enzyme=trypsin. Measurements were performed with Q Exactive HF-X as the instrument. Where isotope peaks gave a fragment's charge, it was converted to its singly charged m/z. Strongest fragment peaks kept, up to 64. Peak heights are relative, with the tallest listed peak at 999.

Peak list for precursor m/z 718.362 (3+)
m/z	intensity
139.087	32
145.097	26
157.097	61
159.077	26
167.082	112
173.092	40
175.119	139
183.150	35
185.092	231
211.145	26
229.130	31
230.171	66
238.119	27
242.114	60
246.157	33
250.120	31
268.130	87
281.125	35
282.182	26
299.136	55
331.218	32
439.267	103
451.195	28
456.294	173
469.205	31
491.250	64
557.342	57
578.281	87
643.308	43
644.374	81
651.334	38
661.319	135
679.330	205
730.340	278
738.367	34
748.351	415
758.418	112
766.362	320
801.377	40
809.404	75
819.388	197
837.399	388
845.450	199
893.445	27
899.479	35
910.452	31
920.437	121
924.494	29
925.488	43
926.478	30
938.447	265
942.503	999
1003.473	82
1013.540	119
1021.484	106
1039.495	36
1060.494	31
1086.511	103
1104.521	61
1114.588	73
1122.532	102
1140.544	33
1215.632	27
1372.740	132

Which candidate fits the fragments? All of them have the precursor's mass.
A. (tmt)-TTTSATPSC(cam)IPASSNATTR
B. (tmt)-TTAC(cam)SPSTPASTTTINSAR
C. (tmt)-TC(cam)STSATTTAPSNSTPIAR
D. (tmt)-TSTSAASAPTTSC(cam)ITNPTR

Choice C ((tmt)-TC(cam)STSATTTAPSNSTPIAR). Match counts for b and y ions: 2 for A, 3 for B, 20 for C and 2 for D.

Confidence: very high
Peak labels: y1+ at 175.119, y2+ at 246.157, y4+ at 456.294, y5+ at 557.342, y6+ at 644.374, y7+ at 758.418, y8+ at 845.450, y9+ at 942.503, y10+ at 1013.540, y11+ at 1114.588, y12+ at 1215.632, b1+ at 331.218, b2+ at 491.250, b3+ at 578.281, b4+ at 679.330, b5+ at 766.362, b6+ at 837.399, b7+ at 938.447, b8+ at 1039.495, b9+ at 1140.544, y2-NH3+ at 229.130, y4-NH3+ at 439.267, y9-H2O+ at 924.494, b4-H2O+ at 661.319, b5-H2O+ at 748.351, b6-H2O+ at 819.388, b7-H2O+ at 920.437, b8-H2O+ at 1021.484, b9-H2O+ at 1122.532, a4+ at 651.334, a5+ at 738.367, a6+ at 809.404, a7+ at 910.452, internal-AT-CO at 145.097, internal-PS-CO at 157.097, internal-SA at 159.077, internal-PS-H2O at 167.082, internal-AT at 173.092, internal-PI-CO at 183.150, internal-PS at 185.092, internal-PI at 211.145, internal-PSN-H2O at 281.125, internal-PIA at 282.182, internal-PSN at 299.136, cleaved tag at 230.171